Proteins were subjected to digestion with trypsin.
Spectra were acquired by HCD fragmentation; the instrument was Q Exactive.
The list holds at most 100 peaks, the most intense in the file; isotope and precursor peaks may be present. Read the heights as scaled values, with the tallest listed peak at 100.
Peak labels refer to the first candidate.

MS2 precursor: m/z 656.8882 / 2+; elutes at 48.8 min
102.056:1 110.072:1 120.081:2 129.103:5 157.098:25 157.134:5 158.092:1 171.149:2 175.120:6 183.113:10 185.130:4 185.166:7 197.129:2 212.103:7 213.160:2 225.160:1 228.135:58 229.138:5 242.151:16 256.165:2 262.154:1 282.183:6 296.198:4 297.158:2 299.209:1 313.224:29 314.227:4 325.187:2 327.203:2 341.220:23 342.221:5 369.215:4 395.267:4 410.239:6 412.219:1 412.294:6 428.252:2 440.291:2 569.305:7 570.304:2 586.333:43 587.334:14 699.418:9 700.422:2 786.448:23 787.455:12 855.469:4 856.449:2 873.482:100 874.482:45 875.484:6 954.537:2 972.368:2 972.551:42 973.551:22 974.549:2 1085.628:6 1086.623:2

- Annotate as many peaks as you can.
  175.120 y1+ +R | 262.154 y2+ +S | 586.333 y5+ +PNL | 699.418 y6+ +I | 786.448 y7+ +S | 873.482 y8+ +S | 972.551 y9+ +V | 1085.628 y10+ +L | 157.098 b2+ +VG | 228.135 b3+ +A | 341.220 b4+ +L | 440.291 b5+ +V | 158.092 y1-NH3+ | 569.305 y5-NH3+ | 855.469 y8-H2O+ | 856.449 y8-NH3+ | 954.537 y9-H2O+ | 129.103 a2+ | 313.224 a4+ | 412.294 a5+ | 157.134 int(AL-CO) | 185.130 int(AL) | 185.166 int(LV-CO) | 212.103 int(PN) | 213.160 int(LV) | 242.151 int(GAL) | 325.187 int(IPN) | 412.219 int(SIPN) | 229.138 b3+ iso1 | 314.227 a4+ iso1 | 342.221 b4+ iso1 | 570.304 y5-NH3+ iso1 | 587.334 y5+ iso1 | 700.422 y6+ iso1 | 787.455 y7+ iso1 | 874.482 y8+ iso1 | 875.484 y8+ iso2 | 973.551 y9+ iso1 | 974.549 y9+ iso2 | 1086.623 y10+ iso1

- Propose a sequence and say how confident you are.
  - VGALVSSIPNLSR	near certain, 99%

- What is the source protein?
  F-box domain-containing protein (DDB_G0280379, Q54VR3), residues 457 to 469.

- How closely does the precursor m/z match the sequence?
  The theoretical m/z is 656.8828, which gives an error of +8.2 ppm.